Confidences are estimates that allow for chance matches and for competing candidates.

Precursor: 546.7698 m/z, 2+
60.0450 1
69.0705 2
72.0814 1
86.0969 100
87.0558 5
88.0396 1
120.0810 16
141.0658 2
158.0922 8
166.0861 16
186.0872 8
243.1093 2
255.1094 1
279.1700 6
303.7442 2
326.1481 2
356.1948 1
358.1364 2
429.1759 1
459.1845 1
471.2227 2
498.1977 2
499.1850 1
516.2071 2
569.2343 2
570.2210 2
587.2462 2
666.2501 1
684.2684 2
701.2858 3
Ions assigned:
166.0861: y(1) +F
279.1700: y(2) +L
186.0872: b(2) +NA
459.1845: b(5) +SAD
516.2071: b(6) +G
587.2462: b(7) +A
701.2858: b(8) +N
255.1094: b(3)-H2O
326.1481: b(4)-H2O
498.1977: b(6)-H2O
499.1850: b(6)-NH3
569.2343: b(7)-H2O
570.2210: b(7)-NH3
684.2684: b(8)-NH3
87.0558: a(1)
158.0922: a(2)
243.1093: int(GAN)
356.1948: int(GANI)
358.1364: int(DGAN)
60.0450: S immonium
86.0969: L/I immonium
88.0396: D immonium
120.0810: F immonium
Proposed sequence: NASADGANILF
Estimated confidence: 0.99
PTMs: none; Molecular formula: C47H73N13O17; Error: +0.3 ppm; Share of listed intensity explained: 94%; Cleavages seen: 7 of 10; Measured neutral mass: 1091.525 Da; Termini: one end was not made by the enzyme; Order taken from the database: N1-A2, S3-D5

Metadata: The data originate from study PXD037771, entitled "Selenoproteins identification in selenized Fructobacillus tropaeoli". Organism of origin: Fructobacillus tropaeoli. Sample details: strain: CRL 2034; material: cell-free extract; medium: MRSf; time: 24 h growth; extract: size-exclusion chromatography selenium peak fraction, trypsin digest. Digestion protease: trypsin. Fragmentation was carried out by HCD, with Q Exactive HF as the instrument.